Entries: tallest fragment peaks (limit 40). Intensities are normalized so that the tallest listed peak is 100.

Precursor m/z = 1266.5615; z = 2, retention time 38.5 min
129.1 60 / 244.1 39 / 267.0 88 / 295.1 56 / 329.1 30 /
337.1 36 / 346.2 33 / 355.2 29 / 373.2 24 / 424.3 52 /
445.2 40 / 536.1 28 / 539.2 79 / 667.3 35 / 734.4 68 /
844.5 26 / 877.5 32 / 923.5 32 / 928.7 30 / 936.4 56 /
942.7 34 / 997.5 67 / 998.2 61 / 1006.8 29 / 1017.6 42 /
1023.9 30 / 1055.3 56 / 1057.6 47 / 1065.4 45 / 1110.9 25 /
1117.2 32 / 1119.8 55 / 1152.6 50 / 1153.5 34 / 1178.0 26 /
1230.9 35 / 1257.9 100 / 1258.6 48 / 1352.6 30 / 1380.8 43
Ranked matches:
1) MYEDKPLSSESLSESDCGEVQAK - secure
PTMs: none
Chemical formula: C104H166N26O43S2
Precursor error: +1.6 ppm
Intensity explained: 64%
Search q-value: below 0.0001
Measured neutral mass: 2531.108 Da
Peak annotations: 129.1: y1-H2O; 267.0: a2; 295.1: b2; 329.1: y3-NH3; 346.2: y3; 424.3: b3; 445.2: y4; 539.2: b4; 667.3: b5; 734.4: y7; 877.5: b7; 936.4: y9; 997.5: y19^2+; 1055.3: y20^2+; 1065.4: y10; 1110.9: y21-H2O^2+ or y21-NH3^2+; 1119.8: y21^2+; 1152.6: y11; 1153.5: y11 iso1; 1257.9: prec-H2O^2+; 1352.6: y13; 1380.8: b12

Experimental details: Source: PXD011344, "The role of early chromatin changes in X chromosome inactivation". Sampled organism(s): Mus musculus. The sample: strain: TX1072 female embryonic stem cell line or derived clone; material: embryonic stem cell nuclear extract; extract: anti-FLAG immunoprecipitation, on-bead digest. The peptides result from digestion with trypsin. The measurements used Orbitrap Fusion as the mass spectrometer and HCD for fragmentation. Low-resolution MS/MS; allow 0.5 m/z on fragment masses.